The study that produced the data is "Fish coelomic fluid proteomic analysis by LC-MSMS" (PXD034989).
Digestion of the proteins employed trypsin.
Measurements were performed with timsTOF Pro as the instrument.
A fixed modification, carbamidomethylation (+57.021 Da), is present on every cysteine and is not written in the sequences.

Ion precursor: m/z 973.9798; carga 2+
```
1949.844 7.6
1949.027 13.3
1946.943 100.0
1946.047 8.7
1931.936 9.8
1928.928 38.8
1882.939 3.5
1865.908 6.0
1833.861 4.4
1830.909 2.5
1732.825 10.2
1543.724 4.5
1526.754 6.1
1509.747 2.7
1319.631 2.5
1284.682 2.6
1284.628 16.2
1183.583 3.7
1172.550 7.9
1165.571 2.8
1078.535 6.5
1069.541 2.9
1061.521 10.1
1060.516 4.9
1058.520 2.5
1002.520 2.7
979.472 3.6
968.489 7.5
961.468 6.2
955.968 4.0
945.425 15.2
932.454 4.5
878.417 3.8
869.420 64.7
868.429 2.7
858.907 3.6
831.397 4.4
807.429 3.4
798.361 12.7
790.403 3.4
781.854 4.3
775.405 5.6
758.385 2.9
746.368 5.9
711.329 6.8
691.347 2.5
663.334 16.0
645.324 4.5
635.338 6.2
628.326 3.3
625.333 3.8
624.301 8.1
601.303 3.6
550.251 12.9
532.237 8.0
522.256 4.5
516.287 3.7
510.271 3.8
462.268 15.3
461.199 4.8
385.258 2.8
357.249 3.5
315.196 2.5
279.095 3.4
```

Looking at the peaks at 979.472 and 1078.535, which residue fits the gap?
Difference 99.063, in line with valine (V) (residue mass 99.068).

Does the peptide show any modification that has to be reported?
Yes, the peptide carries oxidation on M12.

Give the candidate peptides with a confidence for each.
{"YDASLITNTVPM(+15.99)YPAFK": "confident, 99%"}

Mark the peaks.
- 279.095: b2
- 462.268: y4
- 522.256: a5
- 532.237: b5-18
- 550.251: b5
- 625.333: y5
- 635.338: a6
- 645.324: b6-18
- 663.334: b6
- 746.368: b7-18
- 790.403: y14-18^2
- 869.420: y7
- 878.417: b8
- 961.468: b9-18
- 968.489: y8
- 979.472: b9
- 1061.521: b10-17
- 1069.541: y9
- 1078.535: b10
- 1165.571: y10-18
- 1183.583: y10
- 1284.628: y11
- 1946.943: parent

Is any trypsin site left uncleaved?
No, none.

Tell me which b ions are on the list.
b2, b5, b6, b8, b9 and b10.

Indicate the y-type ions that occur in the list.
y4, y5, y7, y8, y9, y10 and y11.

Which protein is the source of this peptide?
SMB domain-containing protein (enpp2l, A0A8K9VCG4, Oncorhynchus mykiss), residues 730 to 746 (other genes whose proteins hold it: 17).